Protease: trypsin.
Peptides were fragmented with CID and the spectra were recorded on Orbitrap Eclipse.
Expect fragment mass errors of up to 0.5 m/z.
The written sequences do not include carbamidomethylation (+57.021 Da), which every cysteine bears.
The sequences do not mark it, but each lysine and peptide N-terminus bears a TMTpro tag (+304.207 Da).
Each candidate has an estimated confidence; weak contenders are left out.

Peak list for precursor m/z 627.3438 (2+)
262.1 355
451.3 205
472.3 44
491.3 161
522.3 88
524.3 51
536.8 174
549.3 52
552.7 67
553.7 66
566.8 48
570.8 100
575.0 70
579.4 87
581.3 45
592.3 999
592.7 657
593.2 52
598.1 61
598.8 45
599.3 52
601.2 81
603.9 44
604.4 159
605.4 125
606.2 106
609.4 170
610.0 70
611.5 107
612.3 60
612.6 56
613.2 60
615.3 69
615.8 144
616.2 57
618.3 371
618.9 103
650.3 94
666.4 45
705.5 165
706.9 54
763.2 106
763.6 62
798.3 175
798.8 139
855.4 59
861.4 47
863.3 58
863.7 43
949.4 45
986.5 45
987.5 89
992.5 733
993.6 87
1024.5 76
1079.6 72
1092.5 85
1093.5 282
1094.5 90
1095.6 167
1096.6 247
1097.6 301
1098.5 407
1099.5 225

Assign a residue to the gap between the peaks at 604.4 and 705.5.
Subtraction gives 101.1, which matches the residue mass of threonine (T) (101.0).

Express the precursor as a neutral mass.
Evaluating 2 × (m/z − 1.00728) gives 1252.673 Da.

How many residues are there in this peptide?
The peptide is 8 residues long.

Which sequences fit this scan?
WITSAESR - 0.99

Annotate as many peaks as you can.
y2+ 262.1 | b1+ 491.3 | y5+ 549.3 | b2+ 604.4 | precursor-H2O++ 618.3 | y6+ 650.3 | b3+ 705.5 | b6+ 992.5 | b6+ 13C 993.6 | b7+ 1079.6

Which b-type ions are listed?
b1, b2, b3, b6 and b7.